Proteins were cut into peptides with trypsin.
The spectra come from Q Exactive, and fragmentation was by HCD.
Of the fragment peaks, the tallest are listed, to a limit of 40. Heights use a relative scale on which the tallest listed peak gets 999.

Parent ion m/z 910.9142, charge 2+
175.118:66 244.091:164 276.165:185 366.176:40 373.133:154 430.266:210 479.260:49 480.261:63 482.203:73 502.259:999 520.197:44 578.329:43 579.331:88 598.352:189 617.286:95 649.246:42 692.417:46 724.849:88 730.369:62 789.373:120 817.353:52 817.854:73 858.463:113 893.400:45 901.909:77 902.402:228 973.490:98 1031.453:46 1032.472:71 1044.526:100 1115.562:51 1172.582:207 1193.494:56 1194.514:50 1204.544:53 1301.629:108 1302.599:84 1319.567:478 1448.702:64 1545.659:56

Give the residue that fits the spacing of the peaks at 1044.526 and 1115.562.
The gap comes to 71.036. The residue that fits is alanine (A), residue mass 71.037.

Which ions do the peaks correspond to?
y1 +R 175.118, y2 +T 276.165, y4 +PE 502.259, y5 +D 617.286, y6 +L 730.369, y7 +K 858.463, y8 +D 973.490, y9 +A 1044.526, y10 +A 1115.562, y11 +G 1172.582, y12 +E 1301.629, y13 +F 1448.702, y13++ 724.849, y14++ +E 789.373, b2 +NE 244.091, b3 +E 373.133, b4 +F 520.197, b5 +E 649.246, b11 1204.544, b12 +D 1319.567, b14 +PE 1545.659, parent-H2O++ 901.909, parent-NH3++ 902.402

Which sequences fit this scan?
* NEEFEGAADKLDPETR (secure, 99%)

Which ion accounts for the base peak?
The identity of the m/z 502.259 peak is y4: the last 4 residues (PETR), charge 1+.

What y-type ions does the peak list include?
y1, y2, y4, y5, y6, y7, y8, y9, y10, y11, y12, y13 and y14.

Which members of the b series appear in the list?
b2, b3, b4, b5, b11, b12 and b14.

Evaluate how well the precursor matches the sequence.
The theoretical value, m/z 910.9185, yields a relative error of -4.7 ppm.